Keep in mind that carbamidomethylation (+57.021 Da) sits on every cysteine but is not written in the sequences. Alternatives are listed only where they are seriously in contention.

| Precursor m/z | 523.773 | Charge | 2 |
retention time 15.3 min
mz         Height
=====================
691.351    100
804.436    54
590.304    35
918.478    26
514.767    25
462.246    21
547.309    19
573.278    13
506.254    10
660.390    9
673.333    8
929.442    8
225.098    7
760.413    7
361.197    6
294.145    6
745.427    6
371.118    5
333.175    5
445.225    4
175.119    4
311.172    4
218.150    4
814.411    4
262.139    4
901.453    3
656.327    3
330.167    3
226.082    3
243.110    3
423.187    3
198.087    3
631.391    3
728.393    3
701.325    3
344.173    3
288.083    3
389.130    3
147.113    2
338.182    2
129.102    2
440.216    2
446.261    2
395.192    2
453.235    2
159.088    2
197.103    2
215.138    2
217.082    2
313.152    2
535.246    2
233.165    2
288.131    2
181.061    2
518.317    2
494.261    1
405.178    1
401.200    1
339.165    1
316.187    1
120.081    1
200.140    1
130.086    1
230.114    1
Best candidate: QNITQTWR (confidence 99%)
Molecular formula: C45H71N15O14
Monoisotopic mass: 1045.5305 Da
Explained intensity: 65%
Neutral mass: 1045.531 Da
Residues whose order the peaks leave open: none
Ion assignments: y1 at 175.119 | y2 at 361.197 | y3 at 462.246 | y4 at 590.304 | y5 at 691.351 | y6 at 804.436 | y7 at 918.478 | b2 at 243.110 | y2-NH3 at 344.173 | y4-NH3 at 573.278 | y7-NH3 at 901.453 | b2-H2O at 225.098 | b2-NH3 at 226.082 | b3-H2O at 338.182 | b3-NH3 at 339.165 | b4-NH3 at 440.216 | precursor-H2O++ at 514.767 | int(IT) at 215.138 | int(TQ) at 230.114
Probable co-eluting peptide: DGDTITIDAK, 2+, precursor 524.76. Ions: y1 at 147.113 | y2 at 218.150 | b3 at 288.083 | y3 at 333.175 | b4 at 389.130 | y4 at 446.261 | y5 at 547.309 | y6 at 660.390

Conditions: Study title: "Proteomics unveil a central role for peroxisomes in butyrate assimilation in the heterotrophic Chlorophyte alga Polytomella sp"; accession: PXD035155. Species of origin: Polytomella sp. SAG 198.80. The study asks which metabolic pathways let the non-photosynthetic green alga Polytomella sp. assimilate butyrate, a volatile fatty acid found in dark fermentation effluents. Cells were grown on acetate or butyrate at 1 gC/L, sampled in exponential phase and compared by label-free quantitative proteomics, with three biological replicates per carbon source. The sample: strain: SAG 198.80; material: cells; medium: HBP medium with butyrate (1 gC/L); time: exponential growth phase. The protease used was trypsin. Mass spectrometer: Q Exactive HF.